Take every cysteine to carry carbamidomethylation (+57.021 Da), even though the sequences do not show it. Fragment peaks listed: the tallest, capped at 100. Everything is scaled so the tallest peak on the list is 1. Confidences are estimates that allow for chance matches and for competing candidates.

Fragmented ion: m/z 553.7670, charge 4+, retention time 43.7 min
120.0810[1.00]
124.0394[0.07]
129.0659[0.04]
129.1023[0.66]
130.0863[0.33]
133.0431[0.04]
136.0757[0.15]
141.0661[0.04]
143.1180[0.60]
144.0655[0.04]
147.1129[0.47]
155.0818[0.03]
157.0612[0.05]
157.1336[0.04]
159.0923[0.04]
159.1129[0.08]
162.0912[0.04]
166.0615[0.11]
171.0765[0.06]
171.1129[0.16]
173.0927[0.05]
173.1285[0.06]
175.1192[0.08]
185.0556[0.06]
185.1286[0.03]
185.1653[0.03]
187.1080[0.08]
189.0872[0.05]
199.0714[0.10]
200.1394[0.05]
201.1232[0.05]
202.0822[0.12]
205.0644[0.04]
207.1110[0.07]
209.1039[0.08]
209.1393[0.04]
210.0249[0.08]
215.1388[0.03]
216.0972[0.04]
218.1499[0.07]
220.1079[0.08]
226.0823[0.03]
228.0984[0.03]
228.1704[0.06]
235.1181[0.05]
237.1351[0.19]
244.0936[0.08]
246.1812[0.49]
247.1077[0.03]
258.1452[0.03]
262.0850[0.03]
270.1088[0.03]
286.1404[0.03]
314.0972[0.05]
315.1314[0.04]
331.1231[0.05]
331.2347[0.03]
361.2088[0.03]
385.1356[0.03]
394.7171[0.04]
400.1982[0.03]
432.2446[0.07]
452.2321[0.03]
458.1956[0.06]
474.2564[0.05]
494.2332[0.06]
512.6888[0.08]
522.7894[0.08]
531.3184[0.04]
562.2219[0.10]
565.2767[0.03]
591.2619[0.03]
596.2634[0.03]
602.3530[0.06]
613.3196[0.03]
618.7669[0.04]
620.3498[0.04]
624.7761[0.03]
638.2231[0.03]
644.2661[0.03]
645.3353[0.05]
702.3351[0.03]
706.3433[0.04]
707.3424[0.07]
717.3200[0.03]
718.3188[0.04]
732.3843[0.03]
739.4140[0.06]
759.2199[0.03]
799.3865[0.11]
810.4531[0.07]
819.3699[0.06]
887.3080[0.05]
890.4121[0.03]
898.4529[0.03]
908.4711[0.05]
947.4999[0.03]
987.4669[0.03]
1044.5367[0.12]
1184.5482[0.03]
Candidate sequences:
  GLFSNEAGM(ox)GSTPHAHAVADVK (confident, 99%)
PTMs: oxidation on M9
Chemical formula: C94H146N28O32S
Monoisotopic mass: 2211.0379 Da
Mass error: +0.5 ppm
Bonds covered: 13 of 21
Protein: Amino acid carrier family protein (TDE_1259, Q73N96)
Taxon: Treponema denticola
Observed mass: 2211.039 Da
Order not shown by the fragments: G1-L2, F3-N5, E6-M9, G10-T12
Marked peaks:
120.0810	F immonium
129.1023	y1-H2O
143.1180	a2
246.1812	y2
147.1129	y1
130.0863	y1-NH3
171.1129	b2
202.0822	int(SN)
522.7894	y10²⁺
209.1039	int(HA)
244.0936	int(NE)
432.2446	y4
810.4531	y8
739.4140	y7
602.3530	y6
228.1704	y2-H2O
171.0765	int(ST-H2O)
235.1181	int(PH)
474.2564	y9²⁺
189.0872	int(ST)
331.1231	int(SNE)
645.3353	y13²⁺
205.0644	int(GM(ox))
531.3184	y5
129.0659	int(AG)
216.0972	int(NE-CO)
315.1314	int(NEA)
226.0823	int(NE-H2O)
565.2767	y17³⁺
262.0850	int(GM(ox)G)
613.3196	int(PHAHAV)
947.4999	y9
361.2088	y3
286.1404	int(STP)

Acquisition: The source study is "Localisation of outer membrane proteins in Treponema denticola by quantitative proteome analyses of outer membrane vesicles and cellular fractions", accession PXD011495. The sample under study is from Treponema denticola ATCC 35405. Protein digestion was performed with trypsin. Spectra were acquired on Q Exactive.